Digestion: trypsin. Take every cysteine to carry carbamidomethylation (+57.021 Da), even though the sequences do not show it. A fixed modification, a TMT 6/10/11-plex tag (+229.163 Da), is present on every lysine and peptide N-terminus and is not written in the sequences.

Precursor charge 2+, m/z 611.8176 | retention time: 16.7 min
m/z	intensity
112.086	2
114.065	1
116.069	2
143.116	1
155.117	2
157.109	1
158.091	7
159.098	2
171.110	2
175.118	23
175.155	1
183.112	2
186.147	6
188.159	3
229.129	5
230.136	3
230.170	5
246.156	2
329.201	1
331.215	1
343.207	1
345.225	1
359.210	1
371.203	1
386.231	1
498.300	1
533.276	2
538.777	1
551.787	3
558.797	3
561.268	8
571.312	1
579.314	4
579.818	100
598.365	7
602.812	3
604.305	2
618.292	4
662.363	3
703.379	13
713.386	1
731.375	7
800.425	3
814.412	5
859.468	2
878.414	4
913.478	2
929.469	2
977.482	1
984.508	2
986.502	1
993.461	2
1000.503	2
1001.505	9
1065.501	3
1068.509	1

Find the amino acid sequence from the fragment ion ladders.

Precursor m/z 611.8176 at 2+ works out to 1221.621 Da neutral mass.

y ions in order from the C-terminus, measured from water plus a proton (19.018):
y1 175.118: +156.100 = R
y2 246.156: +71.038 = A
y3 345.225: +99.069 = V
y ion 662.363: +317.138 = a gap (could be M + W, in either order)
How far from the last y ion to MH+? 560.26 = an open gap

b series, read from the N-terminus, beginning at a proton (1.007):
b1 359.210: +358.203 = E with the terminal +229.16
b3 561.268: +202.058 = a gap (could be A + M, or D + S, in either order)
b4 618.292: +57.024 = G
b5 731.375: +113.083 = L/I
b6 878.414: +147.039 = M(+15.99)
b7 977.482: +99.068 = V
(MH+ - H2O) less the final b ion: 227.14 = a gap (could be A + R, or L/I + N, or Q + V, in either order)

Reading, N- to C-terminus: E[gap 202.058]GLM(+15.99)VAR (unresolved stretches are given as masses). Mass does not tell L from I, so L stands for either.

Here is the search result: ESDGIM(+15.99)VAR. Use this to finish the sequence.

SD weighs 202.059, for the gap of 202.058.
Its calculated mass is 1221.623 Da, and the precursor gives 1221.621.

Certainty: high, 99%
Labelled peaks:
112.09,immonium R-NH3
157.11,y1-H2O+
158.09,y1-NH3+
175.12,y1+
229.13,y2-NH3+
230.17,cleaved tag
246.16,y2+
331.22,a1+
345.23,y3+
359.21,b1+
533.28,a3+
561.27,b3+
579.82,p-CH4SO++
598.37,y6-CH4SO+
602.81,p-H2O++
618.29,b4+
662.36,y6+
703.38,a5+
731.38,b5+
800.43,y8-CH4SO+
814.41,b6-CH4SO+
878.41,b6+
913.48,b7-CH4SO+
977.48,b7+